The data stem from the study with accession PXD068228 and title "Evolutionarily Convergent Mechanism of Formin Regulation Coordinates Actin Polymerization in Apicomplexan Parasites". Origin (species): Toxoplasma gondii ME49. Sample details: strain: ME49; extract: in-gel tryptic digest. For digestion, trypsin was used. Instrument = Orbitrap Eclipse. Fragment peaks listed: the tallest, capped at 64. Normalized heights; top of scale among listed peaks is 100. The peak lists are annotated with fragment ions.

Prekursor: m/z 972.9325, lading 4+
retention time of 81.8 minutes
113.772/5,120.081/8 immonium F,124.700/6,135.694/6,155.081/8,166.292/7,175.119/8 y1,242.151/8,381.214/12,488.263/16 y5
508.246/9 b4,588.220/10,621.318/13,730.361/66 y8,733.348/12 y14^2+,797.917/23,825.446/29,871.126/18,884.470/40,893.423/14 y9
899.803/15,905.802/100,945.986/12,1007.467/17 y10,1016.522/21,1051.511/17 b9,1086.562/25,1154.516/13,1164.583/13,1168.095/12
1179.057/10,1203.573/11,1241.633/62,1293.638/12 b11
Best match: SKYEPELGFIEAEQDENEEDAPTLM[+15.9949]NYGNAAGGQR
Confidence: 0.90
Formula: C164H246N44O64S
Calculated mass: 3887.7068 Da
Precursor mass error: -1.5 ppm
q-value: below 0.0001
Order not fixed by the main ion series: S1-E4, P5-F9, I10-E11, A12-A21, P22-M25, G28-A30, A31-Q34